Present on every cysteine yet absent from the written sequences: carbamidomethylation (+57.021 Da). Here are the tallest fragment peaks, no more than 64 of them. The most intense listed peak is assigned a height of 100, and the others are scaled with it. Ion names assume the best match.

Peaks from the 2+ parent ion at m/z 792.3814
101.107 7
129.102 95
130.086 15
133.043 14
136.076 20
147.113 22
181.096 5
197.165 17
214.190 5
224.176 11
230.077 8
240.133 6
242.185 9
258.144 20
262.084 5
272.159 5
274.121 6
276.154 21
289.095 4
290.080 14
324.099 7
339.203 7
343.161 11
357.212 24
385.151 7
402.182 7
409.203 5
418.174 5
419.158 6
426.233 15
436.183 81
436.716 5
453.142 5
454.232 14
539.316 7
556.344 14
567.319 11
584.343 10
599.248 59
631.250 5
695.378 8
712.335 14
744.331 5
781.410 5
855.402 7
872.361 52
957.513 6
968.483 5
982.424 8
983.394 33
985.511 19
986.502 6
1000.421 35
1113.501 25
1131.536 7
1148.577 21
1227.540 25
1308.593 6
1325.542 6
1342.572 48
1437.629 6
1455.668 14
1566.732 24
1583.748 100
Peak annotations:
y1: 147.113
y2: 276.154
y3: 436.183
y4: 599.248
y5: 712.335
y6: 872.361
y7: 1000.421
y8: 1113.501
y9: 1227.540
y10: 1342.572
y11: 1455.668
b2: 242.185
b3: 357.212
b5: 584.343
b7++: 436.716
b8: 985.511
b9: 1148.577
b10: 1308.593
b11: 1437.629
y1-H2O: 129.102
y1-NH3: 130.086
y2-H2O: 258.144
y3-H2O: 418.174
y3-NH3: 419.158
y7-NH3: 983.394
y10-NH3: 1325.542
b2-H2O: 224.176
b3-H2O: 339.203
b4-NH3: 454.232
b5-NH3: 567.319
b6-NH3: 695.378
b7-NH3: 855.402
b8-NH3: 968.483
b9-NH3: 1131.536
a1: 101.107
a2: 214.190
a5: 556.344
a8: 957.513
precursor: 1583.748
internal DN: 230.077
internal CE-CO: 262.084
internal CL: 274.121
internal QC: 289.095
internal CE: 290.080
internal YC: 324.099
internal LDN: 343.161
internal LQC: 402.182
internal YCE: 453.142
immonium C(cam): 133.043
immonium Y: 136.076
Suggested sequence: KLDNLQCLYCEK
ID confidence: 0.99
PTMs: only the fixed ones
Calculated monoisotopic mass: 1582.7483 Da
Precursor mass error: -0.1 ppm
Explained intensity: 89%
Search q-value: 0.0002

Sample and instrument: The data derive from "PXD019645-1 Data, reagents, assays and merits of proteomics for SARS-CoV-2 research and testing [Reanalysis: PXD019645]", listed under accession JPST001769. Digestion: trypsin. Instrument for these spectra: Orbitrap Fusion Lumos.